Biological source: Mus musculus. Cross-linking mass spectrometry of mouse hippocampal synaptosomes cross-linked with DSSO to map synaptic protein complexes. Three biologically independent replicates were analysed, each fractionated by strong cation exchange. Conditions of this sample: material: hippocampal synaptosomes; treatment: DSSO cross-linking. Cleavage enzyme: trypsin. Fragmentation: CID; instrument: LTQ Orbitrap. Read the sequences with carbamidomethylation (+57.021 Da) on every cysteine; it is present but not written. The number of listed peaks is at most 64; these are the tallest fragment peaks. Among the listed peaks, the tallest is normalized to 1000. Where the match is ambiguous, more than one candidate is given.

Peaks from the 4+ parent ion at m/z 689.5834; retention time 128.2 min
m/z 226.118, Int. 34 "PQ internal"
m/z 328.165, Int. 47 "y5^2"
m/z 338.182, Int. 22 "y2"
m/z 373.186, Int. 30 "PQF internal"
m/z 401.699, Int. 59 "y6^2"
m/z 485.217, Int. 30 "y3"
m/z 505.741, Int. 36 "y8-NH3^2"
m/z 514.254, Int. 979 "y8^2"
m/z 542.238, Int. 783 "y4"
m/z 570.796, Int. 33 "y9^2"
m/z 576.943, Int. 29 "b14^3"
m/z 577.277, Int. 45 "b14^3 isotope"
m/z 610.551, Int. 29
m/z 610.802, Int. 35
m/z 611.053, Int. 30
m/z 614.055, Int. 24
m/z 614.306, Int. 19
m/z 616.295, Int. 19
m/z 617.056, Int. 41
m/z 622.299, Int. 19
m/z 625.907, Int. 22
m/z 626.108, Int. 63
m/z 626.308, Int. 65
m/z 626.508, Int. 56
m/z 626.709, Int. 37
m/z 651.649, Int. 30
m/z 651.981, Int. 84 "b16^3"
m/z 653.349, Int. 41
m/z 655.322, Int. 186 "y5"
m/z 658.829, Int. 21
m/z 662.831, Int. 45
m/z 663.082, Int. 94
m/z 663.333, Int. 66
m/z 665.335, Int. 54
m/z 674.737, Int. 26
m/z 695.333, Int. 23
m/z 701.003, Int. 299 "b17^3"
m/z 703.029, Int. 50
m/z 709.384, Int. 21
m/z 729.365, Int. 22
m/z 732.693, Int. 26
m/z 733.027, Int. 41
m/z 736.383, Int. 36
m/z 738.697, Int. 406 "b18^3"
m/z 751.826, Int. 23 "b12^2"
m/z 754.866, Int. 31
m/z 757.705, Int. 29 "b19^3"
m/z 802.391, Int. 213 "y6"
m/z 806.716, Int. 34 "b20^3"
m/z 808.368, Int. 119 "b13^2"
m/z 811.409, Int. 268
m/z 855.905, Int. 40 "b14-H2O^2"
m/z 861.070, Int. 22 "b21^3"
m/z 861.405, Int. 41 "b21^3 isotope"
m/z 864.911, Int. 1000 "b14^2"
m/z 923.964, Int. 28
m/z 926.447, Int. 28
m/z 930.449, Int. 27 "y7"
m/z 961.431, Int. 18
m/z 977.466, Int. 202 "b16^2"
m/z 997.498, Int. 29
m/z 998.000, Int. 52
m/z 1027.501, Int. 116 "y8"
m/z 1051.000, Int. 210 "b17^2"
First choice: YHQFIVECH(+15.99)GNTLLPQFLGM(+15.99)YR
Confidence: 20%
Other candidates: YH(+15.99)QFIVECHGNTLLPQFLGM(+15.99)YR (20%)
Neutral mass: 2754.304 Da